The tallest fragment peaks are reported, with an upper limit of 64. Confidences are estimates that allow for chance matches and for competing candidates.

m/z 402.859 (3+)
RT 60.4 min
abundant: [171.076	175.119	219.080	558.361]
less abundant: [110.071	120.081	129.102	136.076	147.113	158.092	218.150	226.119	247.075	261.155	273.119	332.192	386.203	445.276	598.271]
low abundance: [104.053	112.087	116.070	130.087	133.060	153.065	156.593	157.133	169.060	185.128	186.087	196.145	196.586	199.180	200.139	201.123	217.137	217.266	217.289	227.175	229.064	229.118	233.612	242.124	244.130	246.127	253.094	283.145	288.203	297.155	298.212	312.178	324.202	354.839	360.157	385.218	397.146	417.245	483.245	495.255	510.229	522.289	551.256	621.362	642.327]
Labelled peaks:
175.12 y1+ +R
312.18 y2+ +H
156.59 y2++
483.25 y4+ +GN
242.12 y4++
598.27 y5+ +D
354.84 y9+++
397.15 b4+
510.23 b5+ +I
158.09 y1-NH3+
233.61 y4-NH3++
110.07 imm H
112.09 imm R-NH3
Best candidate: GSHDIVDGNHR
Match probability: 0.98
Also possible: -
Elemental formula: C48H75N19O18 | Monoisotopic mass: 1205.5537 Da | Backbone bonds with an ion: 7 of 10 | Observed mass: 1205.555 Da | Specificity: one end was not made by the enzyme

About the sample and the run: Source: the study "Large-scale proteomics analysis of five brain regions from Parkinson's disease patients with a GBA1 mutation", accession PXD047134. The sample was sourced from Homo sapiens. Recorded for this sample: material: brain tissue; clinical group: idiopathic Parkinson's disease. Peptides were produced with trypsin as the protease. Mass spectrometer: Q Exactive HF. Fragmentation method: HCD.